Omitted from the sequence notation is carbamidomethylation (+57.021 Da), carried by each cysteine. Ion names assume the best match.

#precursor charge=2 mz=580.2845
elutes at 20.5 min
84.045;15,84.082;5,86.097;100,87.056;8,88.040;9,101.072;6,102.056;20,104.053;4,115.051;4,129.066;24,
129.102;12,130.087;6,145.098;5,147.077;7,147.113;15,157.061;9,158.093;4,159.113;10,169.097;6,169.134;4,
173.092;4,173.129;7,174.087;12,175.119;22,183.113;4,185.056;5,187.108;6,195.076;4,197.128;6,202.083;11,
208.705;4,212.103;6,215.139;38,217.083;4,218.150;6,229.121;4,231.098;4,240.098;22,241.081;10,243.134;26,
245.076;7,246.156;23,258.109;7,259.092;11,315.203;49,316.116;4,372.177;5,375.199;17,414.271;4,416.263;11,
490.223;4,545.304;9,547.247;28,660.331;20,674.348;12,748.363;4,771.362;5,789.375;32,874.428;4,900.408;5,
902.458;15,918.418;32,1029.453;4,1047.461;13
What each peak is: y1+ +R = 175.119; y2+ +A = 246.156; y4+ +AV = 416.263; y5+ +E = 545.304; y6+ +E = 674.348; y7+ +D = 789.375; y8+ +L = 902.458; b2+ +EQ = 258.109; y1-NH3+ = 158.093; y7-H2O+ = 771.362; b2-H2O+ = 240.098; b2-NH3+ = 241.081; a1+ = 102.056; immonium E-H2O = 84.045; immonium L/I = 86.097; immonium D = 88.040; immonium Q = 101.072
Ranked matches:
1. EQLDEEAVAR (near certain)
Precursor error: +2.4 ppm
Matched intensity: 40%
Bond coverage: 7 of 9
From protein: Myosin heavy chain 14 (MYH14, A0ABI8A7B1)
Probably mixed in: IEEELGDEAR (2+, m/z 580.77): b2+ = 243.134; b3+ = 372.177; y3+ = 375.199; y4+ = 490.223; y5+ = 547.247; y6+ = 660.331; y8+ = 918.418; y9+ = 1047.461

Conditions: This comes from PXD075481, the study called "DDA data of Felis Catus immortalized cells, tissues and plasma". The sample material stems from Felis catus. Recorded for this sample: material: brain tissue; health: healthy. Protein cleavage by trypsin. The mass spectrometer used was Q Exactive HF, with HCD as the fragmentation method.